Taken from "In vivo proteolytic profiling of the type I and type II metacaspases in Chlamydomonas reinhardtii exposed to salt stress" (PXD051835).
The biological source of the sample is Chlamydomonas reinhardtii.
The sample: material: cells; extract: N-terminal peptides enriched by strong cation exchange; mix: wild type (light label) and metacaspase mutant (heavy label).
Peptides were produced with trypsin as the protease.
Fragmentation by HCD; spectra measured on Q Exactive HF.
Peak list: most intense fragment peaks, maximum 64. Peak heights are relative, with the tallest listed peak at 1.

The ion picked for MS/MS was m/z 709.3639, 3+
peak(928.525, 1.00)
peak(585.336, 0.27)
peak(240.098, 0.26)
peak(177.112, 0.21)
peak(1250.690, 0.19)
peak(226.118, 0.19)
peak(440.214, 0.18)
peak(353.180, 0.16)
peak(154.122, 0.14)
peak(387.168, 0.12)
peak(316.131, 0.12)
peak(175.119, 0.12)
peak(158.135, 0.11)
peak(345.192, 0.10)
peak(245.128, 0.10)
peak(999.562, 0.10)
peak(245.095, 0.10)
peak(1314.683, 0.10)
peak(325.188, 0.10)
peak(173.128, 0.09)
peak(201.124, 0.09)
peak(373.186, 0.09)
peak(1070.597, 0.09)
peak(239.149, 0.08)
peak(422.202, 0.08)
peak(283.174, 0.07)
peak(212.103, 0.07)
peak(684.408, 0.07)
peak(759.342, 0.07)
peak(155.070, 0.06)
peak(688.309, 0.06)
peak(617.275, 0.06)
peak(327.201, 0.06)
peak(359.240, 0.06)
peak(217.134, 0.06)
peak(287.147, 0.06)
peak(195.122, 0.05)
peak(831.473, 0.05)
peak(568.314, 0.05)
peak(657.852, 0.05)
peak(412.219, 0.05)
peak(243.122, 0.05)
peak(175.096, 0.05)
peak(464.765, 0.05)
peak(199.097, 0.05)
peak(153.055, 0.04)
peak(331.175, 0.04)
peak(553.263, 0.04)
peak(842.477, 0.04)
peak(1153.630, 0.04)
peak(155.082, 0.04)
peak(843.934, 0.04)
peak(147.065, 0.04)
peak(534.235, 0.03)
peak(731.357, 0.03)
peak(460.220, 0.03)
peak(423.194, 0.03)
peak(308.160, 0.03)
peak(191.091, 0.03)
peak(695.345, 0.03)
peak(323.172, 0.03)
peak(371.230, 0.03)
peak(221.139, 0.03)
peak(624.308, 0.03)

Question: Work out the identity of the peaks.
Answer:
| m/z | ion |
|---|---|
| 928.525 | y8 |
| 585.336 | y5 |
| 240.098 | b2 |
| 1250.690 | y12-CH4SO |
| 226.118 | internal PGA |
| 440.214 | b4 |
| 353.180 | b3 |
| 387.168 | internal PM(ox)AA |
| 316.131 | internal PM(ox)A |
| 175.119 | y1 |
| 245.128 | internal FP |
| 999.562 | y9 |
| 245.095 | internal PM(ox) |
| 1314.683 | y12 |
| 325.188 | a3 |
| 173.128 | internal LS-CO |
| 201.124 | internal LS |
| 373.186 | internal PGAF |
| 1070.597 | y10 |
| 422.202 | b4-H2O |
| 212.103 | a2 |
| 684.408 | y6 |
| 617.275 | internal PGAFPM(ox) |
| 359.240 | y3 |
| 217.134 | internal FP-CO |
| 831.473 | y7 |
| 568.314 | y5-NH3 |
| 657.852 | y12^2 |
| 412.219 | a4 |
| 464.765 | y8^2 |
| 1153.630 | y11-CH4SO |
| 155.082 | internal PG |
| 843.934 | y16^2 |

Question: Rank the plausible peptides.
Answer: (pyro)-QQLSPGAFPM(ox)AAPFVPEALR
Confidence: 99%

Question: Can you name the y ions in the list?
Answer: y1, y3, y5, y6, y7, y8, y9, y10, y12 and y16.

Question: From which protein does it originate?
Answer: Uncharacterized protein (CHLRE_06g278203v5, A0A2K3DP46), residues 597 to 616.

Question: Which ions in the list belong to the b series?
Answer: b2, b3 and b4.

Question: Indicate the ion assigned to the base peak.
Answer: m/z 928.525, ion y8, the last 8 residues (PFVPEALR), charge 1+.